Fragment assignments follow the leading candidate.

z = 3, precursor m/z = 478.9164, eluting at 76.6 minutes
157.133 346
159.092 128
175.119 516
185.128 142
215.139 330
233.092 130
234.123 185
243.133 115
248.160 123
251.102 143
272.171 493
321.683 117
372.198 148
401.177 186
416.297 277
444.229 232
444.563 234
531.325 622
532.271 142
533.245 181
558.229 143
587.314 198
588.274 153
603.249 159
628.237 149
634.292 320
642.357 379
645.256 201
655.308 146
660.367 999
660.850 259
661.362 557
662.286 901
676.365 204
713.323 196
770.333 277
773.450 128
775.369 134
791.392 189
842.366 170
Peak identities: 416.297 (y3 +RIK); 531.325 (y4 +D); 660.367 (y5 +E); 773.450 (y6 +I); 587.314 (y9++ +RDE); 660.850 (y10++ +F); 533.245 (b4); 662.286 (b5 +E); 775.369 (b6 +I); 588.274 (b9++ +EDR); 642.357 (y5-H2O); 321.683 (y5-H2O++); 645.256 (b5-NH3); 234.123 (a2); 634.292 (a5); 215.139 (internal EI-CO); 243.133 (internal EI); 401.177 (internal RDE)
Peptide matches:
  NFRDEIEDRIK | high
PTMs: none; Calculated monoisotopic mass: 1433.7263 Da; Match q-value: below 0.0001; Source protein: NADH-quinone oxidoreductase subunit F (nuoF, Q5LPS2); Taxon: Ruegeria pomeroyi; Order not fixed by the main ion series: R3-D4, I10-K11

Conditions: The study's record names Alteromonas macleodii and Ruegeria pomeroyi DSS-3. Proteins were proteolysed with trypsin. Acquired on Orbitrap Fusion.